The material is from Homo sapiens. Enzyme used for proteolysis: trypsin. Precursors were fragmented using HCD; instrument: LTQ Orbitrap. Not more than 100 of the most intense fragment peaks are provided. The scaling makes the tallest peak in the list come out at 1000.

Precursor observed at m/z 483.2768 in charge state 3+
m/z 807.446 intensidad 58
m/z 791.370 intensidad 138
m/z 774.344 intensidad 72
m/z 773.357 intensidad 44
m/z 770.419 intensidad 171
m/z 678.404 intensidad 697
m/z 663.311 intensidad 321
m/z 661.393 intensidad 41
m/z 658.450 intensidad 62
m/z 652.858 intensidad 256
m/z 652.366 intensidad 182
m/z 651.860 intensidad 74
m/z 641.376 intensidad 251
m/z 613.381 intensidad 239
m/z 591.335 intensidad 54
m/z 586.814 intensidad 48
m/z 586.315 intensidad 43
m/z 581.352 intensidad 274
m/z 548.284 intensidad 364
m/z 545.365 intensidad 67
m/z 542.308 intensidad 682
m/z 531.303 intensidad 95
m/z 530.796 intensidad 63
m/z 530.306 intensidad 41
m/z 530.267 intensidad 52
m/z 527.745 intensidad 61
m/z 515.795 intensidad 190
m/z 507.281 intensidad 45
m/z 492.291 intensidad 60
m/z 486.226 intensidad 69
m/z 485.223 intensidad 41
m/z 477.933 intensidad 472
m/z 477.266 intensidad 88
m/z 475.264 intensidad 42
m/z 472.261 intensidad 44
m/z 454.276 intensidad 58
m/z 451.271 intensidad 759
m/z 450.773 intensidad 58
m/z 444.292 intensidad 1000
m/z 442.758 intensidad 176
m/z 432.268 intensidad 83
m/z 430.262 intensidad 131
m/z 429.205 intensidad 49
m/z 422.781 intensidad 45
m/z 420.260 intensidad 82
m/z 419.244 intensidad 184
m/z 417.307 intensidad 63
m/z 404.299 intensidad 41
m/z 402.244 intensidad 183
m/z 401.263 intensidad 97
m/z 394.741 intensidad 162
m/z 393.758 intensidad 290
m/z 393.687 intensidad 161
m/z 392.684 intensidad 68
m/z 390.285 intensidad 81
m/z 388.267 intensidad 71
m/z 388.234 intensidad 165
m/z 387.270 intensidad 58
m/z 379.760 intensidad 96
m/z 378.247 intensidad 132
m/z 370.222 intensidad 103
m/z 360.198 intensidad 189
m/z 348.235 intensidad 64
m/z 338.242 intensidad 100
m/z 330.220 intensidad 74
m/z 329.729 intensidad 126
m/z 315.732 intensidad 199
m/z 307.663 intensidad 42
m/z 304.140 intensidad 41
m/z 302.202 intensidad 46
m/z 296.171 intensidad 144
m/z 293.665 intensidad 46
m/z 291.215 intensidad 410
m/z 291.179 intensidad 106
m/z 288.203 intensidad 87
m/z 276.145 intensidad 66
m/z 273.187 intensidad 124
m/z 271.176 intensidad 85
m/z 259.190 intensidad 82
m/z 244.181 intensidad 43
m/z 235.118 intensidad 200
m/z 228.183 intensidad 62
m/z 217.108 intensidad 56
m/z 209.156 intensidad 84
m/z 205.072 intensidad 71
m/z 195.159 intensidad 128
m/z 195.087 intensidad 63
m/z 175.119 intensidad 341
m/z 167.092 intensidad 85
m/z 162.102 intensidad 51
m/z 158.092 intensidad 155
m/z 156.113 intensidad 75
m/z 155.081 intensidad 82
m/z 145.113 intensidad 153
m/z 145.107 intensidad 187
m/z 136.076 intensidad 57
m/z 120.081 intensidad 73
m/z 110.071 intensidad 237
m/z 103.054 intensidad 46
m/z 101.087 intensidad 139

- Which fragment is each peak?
  175.119 is y1, 288.203 is y2, 387.270 is y3, 444.292 is y4, 581.352 is y5, 291.179 is y5^2, 678.404 is y6, 807.446 is y7, 530.796 is y10^2, 244.181 is b1, 388.234 is b3, 542.308 is b5, 641.376 is b6, 770.419 is b7, 158.092 is y1-NH3, 271.176 is y2-NH3, 370.222 is b3-H2O, 613.381 is a6, 477.266 is prec-H2O^3, 110.071 is immonium H

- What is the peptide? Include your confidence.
  (itraq4)-VSGPGVEPHGVLR (confident)

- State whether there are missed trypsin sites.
  None.

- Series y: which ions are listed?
  y1, y2, y3, y4, y5, y6, y7 and y10.